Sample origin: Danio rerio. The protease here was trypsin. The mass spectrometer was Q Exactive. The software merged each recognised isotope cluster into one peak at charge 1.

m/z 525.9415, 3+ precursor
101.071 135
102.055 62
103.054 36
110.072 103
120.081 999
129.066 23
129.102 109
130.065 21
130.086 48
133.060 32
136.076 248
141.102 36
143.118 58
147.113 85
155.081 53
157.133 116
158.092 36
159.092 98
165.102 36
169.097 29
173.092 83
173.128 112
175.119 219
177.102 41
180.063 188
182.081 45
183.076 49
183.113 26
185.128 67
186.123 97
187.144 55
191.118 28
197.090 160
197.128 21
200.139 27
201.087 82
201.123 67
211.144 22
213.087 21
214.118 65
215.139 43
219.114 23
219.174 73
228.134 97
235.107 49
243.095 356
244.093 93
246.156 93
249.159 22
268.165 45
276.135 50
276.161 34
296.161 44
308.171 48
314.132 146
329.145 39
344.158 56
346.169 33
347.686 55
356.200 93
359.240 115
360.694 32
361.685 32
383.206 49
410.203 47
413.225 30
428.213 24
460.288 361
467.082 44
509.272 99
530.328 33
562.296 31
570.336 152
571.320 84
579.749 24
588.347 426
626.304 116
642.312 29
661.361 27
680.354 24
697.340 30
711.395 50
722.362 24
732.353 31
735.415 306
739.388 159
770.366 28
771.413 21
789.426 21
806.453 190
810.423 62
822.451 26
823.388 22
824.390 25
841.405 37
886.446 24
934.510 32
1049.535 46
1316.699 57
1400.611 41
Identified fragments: 175.12 -> y1, 246.16 -> y2, 359.24 -> y3, 460.29 -> y4, 588.35 -> y5, 735.42 -> y6, 806.45 -> y7, 934.51 -> y8, 1049.54 -> y9, 201.09 -> b2, 428.21 -> b4, 642.31 -> b6, 770.37 -> b7, 841.41 -> b8, 158.09 -> y1-NH3, 570.34 -> y5-H2O, 571.32 -> y5-NH3, 789.43 -> y7-NH3, 183.08 -> b2-H2O, 296.16 -> b3-H2O, 410.20 -> b4-H2O, 509.27 -> b5-H2O, 823.39 -> b8-H2O, 102.06 -> a1, 173.09 -> a2, 157.13 -> internal AI-CO, 185.13 -> internal AI, 186.12 -> internal NV-CO, 187.14 -> internal TI-CO, 191.12 -> internal AF-CO, 197.13 -> internal TI-H2O, 200.14 -> internal IN-CO, 214.12 -> internal NV, 215.14 -> internal TI, 219.11 -> internal AF, 228.13 -> internal IN, 244.09 -> internal DQ, 276.14 -> internal FQ, 329.15 -> internal NVD, 101.07 -> imm Q, 120.08 -> imm F
Proposed sequence: EAINVDQAFQTIAR (0.99)
PTMs: none | Monoisotopic mass: 1574.8053 Da | Mass error: -1.6 ppm | Explained intensity: 56% | Bonds covered: 11 of 13 | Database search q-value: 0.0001 | Source protein: Ras-related protein rab7-like (zgc:100918, Q641M4) | Protein positions: 158-171 | Organism: Danio rerio | Precursor neutral mass: 1574.803 Da | Order taken from the database: E1-A2, I3-N4